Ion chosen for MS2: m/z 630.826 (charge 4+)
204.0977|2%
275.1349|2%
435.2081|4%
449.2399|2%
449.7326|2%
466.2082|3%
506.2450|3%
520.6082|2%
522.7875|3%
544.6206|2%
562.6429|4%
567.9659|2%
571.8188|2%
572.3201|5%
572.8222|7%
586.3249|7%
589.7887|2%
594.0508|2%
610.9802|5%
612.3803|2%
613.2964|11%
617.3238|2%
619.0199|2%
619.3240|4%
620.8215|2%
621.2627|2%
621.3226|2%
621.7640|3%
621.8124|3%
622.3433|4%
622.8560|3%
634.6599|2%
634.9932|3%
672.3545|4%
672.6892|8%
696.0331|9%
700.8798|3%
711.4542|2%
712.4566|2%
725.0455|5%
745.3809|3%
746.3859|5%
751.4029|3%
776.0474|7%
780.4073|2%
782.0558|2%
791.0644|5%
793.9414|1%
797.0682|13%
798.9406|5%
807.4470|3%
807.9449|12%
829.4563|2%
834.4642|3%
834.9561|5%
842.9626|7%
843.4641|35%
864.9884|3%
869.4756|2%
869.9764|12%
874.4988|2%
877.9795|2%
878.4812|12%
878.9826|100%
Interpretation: ERHLPHVGFFEPIAAEALASSEL 90%
PTMs: none
Molecular formula: C115H174N30O34
Cleavages seen: 9 of 22
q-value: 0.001
Source protein: Phosphate acetyltransferase (CHLRE_09g396650v5, A8IZZ9)
Location: 86-108
Protein's organism: Chlamydomonas reinhardtii
Marked peaks:
m/z 435.2081: y4
m/z 506.2450: y5
m/z 520.6082: b13³⁺
m/z 567.9659: b15³⁺
m/z 610.9802: b16³⁺
m/z 619.3240: y6
m/z 634.6599: b17³⁺
m/z 634.9932: b17³⁺+i
m/z 672.3545: b18³⁺
m/z 672.6892: b18³⁺+i
m/z 696.0331: b19³⁺
m/z 725.0455: b20³⁺
m/z 780.4073: b13²⁺
m/z 797.0682: b22³⁺
m/z 869.4756: b7

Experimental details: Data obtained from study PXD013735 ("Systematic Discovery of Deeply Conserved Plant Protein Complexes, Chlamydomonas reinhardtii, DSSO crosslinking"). Sampled organism(s): Chlamydomonas reinhardtii. Conditions of this sample: run type: fraction series; strain: UTEX 90; material: whole-cell native extract; treatment: DSSO crosslinking (0.5 mM, 1 hour); extract: size exclusion chromatography fraction of native extract; fraction: SEC fraction 19. Proteins were subjected to digestion with chymotrypsin. Run on Orbitrap Fusion Lumos, fragmented with CID.